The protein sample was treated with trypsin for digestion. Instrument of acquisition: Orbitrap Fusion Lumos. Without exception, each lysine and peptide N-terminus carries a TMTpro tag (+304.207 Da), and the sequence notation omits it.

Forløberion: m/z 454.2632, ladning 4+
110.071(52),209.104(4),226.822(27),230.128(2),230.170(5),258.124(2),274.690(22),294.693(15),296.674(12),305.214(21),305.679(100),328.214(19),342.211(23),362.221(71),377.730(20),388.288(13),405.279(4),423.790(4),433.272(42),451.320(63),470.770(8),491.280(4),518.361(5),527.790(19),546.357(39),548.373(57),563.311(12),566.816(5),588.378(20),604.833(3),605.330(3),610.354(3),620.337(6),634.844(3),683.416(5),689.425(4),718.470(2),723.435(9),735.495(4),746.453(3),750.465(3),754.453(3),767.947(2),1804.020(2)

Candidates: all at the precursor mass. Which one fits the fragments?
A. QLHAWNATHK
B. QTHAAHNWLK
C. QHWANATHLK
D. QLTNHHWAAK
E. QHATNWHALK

QLHAWNATHK, choice A.

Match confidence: secure
Peak labels:
m/z 110.071: H immonium
m/z 209.104: int(HA)
m/z 230.128: int(AW-CO)
m/z 258.124: int(AW)
m/z 294.693: y2^2
m/z 305.214: intact tag
m/z 342.211: b3^2
m/z 377.730: b4^2
m/z 405.279: a1
m/z 433.272: b1
m/z 451.320: y1
m/z 470.770: b5^2
m/z 518.361: a2
m/z 527.790: b6^2
m/z 546.357: b2
m/z 563.311: b7^2
m/z 588.378: y2
m/z 604.833: b8-H2O^2
m/z 605.330: b8-H2O^2 M+1
m/z 634.844: y8^2
m/z 683.416: b3
m/z 689.425: y3
m/z 754.453: b4